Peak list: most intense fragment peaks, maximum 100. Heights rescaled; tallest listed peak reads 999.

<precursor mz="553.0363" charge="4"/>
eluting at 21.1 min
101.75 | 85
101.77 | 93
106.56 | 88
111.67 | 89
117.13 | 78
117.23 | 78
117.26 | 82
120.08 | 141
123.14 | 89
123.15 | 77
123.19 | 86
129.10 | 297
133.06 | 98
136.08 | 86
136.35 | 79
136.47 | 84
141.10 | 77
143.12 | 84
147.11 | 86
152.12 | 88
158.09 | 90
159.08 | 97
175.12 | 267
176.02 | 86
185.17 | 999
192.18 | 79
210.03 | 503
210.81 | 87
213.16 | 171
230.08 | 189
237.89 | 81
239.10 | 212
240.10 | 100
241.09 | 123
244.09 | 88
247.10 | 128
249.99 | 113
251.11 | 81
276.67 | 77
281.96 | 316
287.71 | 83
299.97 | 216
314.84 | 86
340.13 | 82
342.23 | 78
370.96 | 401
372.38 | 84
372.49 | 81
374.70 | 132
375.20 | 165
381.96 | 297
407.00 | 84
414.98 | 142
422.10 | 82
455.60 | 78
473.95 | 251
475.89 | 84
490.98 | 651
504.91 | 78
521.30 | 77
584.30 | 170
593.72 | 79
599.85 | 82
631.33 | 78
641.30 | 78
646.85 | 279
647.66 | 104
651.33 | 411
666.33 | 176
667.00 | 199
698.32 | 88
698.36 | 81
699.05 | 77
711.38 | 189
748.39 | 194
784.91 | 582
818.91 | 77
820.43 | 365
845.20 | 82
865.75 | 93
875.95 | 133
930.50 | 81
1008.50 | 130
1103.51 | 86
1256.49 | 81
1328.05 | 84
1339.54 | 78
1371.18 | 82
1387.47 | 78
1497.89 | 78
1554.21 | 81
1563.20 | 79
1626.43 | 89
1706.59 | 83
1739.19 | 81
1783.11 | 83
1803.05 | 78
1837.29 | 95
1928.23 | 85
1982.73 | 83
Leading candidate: LVGGDQAFEKRPYPPGQHGR
How sure: strong, 90%
Modifications: none
Elemental formula: C98H149N31O28
Peptide ends: one end was not made by the enzyme
Interpreted peaks: 120.08 Imm-F; 136.08 Imm-Y; 158.09 y1-NH3; 175.12 y1; 185.17 a2; 213.16 b2; 230.08 int GGD; 374.70 y7^2+; 646.85 y11^2+; 651.33 y6; 666.33 y18^3+; 711.38 y12^2+; 748.39 y7; 784.91 y13^2+; 820.43 y14^2+; 875.95 y15-NH3^2+; 1008.50 y9

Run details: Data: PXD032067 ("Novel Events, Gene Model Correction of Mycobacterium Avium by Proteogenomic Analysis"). The sample was sourced from Mycobacterium avium 104. Conditions of this sample: strain: 104 (cyan fluorescent protein plasmid); material: cells (cell pellet lysate); medium: 7H9 with albumin dextrose catalase, glycerol, Tween80, kanamycin; time: mid-log phase. The digest was prepared with trypsin. The mass spectrometer was Orbitrap Fusion.